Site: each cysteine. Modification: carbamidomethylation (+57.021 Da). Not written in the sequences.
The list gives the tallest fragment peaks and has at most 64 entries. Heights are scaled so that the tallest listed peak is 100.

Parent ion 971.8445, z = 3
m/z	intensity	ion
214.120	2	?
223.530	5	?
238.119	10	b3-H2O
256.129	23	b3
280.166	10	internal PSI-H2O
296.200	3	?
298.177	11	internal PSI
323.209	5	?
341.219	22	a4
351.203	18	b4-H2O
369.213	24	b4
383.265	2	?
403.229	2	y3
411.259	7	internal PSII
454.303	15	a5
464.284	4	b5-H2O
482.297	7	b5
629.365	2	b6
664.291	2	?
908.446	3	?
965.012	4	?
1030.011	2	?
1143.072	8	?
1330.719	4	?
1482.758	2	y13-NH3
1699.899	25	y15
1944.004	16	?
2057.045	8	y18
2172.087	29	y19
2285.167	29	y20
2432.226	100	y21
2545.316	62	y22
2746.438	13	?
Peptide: APSIIFIDEIDSIAPKREEVTGEVER, high, 90%
Formula: C128H209N33O44
Calculated mass: 2912.5131 Da
Precursor error: -0.5 ppm
Cleavages seen: 8 of 25
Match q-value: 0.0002
From protein: AAA family ATPase, CDC48 subfamily protein (cdc48-6, A0A060HU21)
Species: Nitrososphaera viennensis
Neutral mass: 2912.512 Da
Residues whose order the peaks leave open: A1-S3, E9-D11, S12-E23, V24-R26

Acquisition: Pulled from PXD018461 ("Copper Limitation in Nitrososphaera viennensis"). The analysed material came from Nitrososphaera viennensis EN76. The sample: strain: EN76; material: cells; treatment: copper limitation (TETA chelator); time: 13 days; extract: TRIzol protein extract. Digestion protease: trypsin. Tandem mass spectra were obtained on Q Exactive Plus. The peak lists were processed by MaxQuant, which moves fragments of known charge to their 1+ m/z.